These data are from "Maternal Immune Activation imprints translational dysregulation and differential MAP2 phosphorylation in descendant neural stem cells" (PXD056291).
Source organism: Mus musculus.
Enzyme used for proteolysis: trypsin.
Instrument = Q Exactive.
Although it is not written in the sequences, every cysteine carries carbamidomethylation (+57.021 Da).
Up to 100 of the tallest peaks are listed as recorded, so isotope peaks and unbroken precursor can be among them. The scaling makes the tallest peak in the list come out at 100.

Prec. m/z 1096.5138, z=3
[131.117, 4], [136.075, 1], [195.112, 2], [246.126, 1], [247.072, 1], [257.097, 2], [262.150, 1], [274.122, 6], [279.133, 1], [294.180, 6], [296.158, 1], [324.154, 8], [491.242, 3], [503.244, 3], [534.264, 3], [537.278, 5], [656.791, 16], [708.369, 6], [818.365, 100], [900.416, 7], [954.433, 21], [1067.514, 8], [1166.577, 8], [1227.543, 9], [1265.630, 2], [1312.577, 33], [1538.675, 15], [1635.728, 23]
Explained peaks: 818.365 y14^2+, 1312.577 y11, 1635.728 y14, 656.791 y11^2+, 1538.675 y13, 1227.543 b12, 324.154 internal PPE, 900.416 y7, 274.122 b2, 294.180 internal PPV, 537.278 y4, 195.112 internal PP, 246.126 a2, 262.150 y2, 247.072 internal MD
Proposed sequence: LCPPVSGQAAMDIVVNPPEPGEESFEQFSR (prob. 0.90)
Chemical formula: C143H219N37O48S2
Calculated monoisotopic mass: 3286.5275 Da
Matched intensity: 79%
Backbone bonds with an ion: 8 of 29
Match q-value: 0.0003
Observed mass: 3286.520 Da
Order taken from the database: L1-C2, P3-D12, I13-N16, P18-E19, P20-E23, S24-E26, Q27-F28, S29-R30